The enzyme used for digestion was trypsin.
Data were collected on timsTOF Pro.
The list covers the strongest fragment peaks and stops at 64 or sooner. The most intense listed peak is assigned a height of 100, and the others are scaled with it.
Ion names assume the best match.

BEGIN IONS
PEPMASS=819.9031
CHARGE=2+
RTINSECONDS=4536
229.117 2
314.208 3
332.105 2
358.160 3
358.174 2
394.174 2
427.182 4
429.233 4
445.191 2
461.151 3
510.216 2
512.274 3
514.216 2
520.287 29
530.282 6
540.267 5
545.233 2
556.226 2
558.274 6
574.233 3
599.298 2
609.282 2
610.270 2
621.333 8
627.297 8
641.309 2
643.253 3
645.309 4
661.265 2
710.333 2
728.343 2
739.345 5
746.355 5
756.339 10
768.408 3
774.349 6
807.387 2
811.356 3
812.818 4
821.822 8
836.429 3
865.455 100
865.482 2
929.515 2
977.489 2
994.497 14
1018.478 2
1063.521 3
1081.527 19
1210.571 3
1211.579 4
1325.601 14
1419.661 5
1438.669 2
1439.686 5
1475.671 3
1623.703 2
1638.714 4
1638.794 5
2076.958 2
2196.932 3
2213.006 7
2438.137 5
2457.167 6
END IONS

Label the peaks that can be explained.
229.117 is internal-LD, 314.208 is b3, 358.160 is internal-LDE, 429.233 is b4, 445.191 is internal-LDES, 461.151 is internal-DESE, 520.287 is y4, 530.282 is a5, 540.267 is b5-H2O, 558.274 is b5, 621.333 is y5, 627.297 is b6-H2O, 645.309 is b6, 746.355 is a7, 756.339 is b7-H2O, 768.408 is y6, 774.349 is b7, 865.455 is y7, 994.497 is y8, 1018.478 is b9, 1063.521 is y9-H2O, 1081.527 is y9, 1210.571 is y10, 1211.579 is y10 M+1, 1325.601 is y11, 1438.669 is y12, 1638.794 is prec

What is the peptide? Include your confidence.
SLLDESEPFTPTFR
Estimated confidence: high, 99%

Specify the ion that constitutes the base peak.
The signal at m/z 865.455 corresponds to y7, namely the last 7 residues (PFTPTFR), charge 1+.

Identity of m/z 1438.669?
The signal at m/z 1438.669 is annotated y12: the last 12 residues (LDESEPFTPTFR), charge 1+.

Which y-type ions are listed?
y4, y5, y6, y7, y8, y9, y10, y11 and y12.